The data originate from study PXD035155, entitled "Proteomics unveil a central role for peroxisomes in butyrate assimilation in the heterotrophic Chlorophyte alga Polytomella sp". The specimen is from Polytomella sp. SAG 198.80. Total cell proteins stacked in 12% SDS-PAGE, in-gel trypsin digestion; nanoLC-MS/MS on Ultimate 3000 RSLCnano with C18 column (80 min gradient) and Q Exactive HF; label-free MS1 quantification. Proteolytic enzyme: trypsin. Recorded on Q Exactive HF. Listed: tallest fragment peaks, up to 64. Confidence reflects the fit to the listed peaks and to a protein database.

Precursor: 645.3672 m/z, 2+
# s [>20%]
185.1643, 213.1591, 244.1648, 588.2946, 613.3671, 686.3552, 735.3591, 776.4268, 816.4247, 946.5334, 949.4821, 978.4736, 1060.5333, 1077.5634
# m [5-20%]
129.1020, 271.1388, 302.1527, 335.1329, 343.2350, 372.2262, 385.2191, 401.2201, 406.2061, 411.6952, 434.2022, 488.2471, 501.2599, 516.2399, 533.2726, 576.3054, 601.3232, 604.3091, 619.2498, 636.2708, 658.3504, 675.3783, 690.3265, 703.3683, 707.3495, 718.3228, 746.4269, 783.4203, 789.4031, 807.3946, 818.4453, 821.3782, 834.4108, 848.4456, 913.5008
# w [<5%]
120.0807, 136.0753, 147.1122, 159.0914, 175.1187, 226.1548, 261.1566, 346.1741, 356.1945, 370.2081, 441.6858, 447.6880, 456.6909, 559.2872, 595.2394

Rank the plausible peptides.
IVMGLYGNVVPK (prob. 99%)

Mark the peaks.
y1-H2O (129.1020); Y immonium (136.0753); y1 (147.1122); a2 (185.1643); b2 (213.1591); y2-H2O (226.1548); y2 (244.1648); GNV internal (271.1388); MGL internal (302.1527); YGN internal (335.1329); y3 (343.2350); GNVV internal (370.2081); b4 (401.2201); YGNV internal (434.2022); y6 (613.3671); y7 (776.4268); y9 (946.5334); y10 (1077.5634)